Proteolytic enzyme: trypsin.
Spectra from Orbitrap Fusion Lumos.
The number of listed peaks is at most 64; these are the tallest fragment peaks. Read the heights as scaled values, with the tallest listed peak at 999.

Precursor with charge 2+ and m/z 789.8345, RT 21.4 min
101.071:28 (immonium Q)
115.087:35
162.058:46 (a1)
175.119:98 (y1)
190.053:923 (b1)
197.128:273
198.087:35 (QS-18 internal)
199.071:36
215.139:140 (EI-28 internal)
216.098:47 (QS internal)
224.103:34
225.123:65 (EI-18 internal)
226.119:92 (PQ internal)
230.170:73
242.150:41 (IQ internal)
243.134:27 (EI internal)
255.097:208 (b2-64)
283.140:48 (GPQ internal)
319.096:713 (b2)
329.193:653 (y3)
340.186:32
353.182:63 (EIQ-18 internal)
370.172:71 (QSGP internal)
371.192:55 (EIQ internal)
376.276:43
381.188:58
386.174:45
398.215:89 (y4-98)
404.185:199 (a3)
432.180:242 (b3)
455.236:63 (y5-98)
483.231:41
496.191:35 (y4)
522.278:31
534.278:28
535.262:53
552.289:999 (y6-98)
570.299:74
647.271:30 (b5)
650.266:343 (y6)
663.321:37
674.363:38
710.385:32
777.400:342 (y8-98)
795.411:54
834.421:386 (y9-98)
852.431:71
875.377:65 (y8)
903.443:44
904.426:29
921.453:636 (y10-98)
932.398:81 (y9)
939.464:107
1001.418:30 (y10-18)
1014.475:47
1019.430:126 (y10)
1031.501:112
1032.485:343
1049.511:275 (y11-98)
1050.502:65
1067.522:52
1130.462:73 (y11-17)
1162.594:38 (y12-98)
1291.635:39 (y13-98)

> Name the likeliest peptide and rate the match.
#1 (+42.01)-M(+15.99)EIQSGPQPGS(+79.97)PGR (0.99)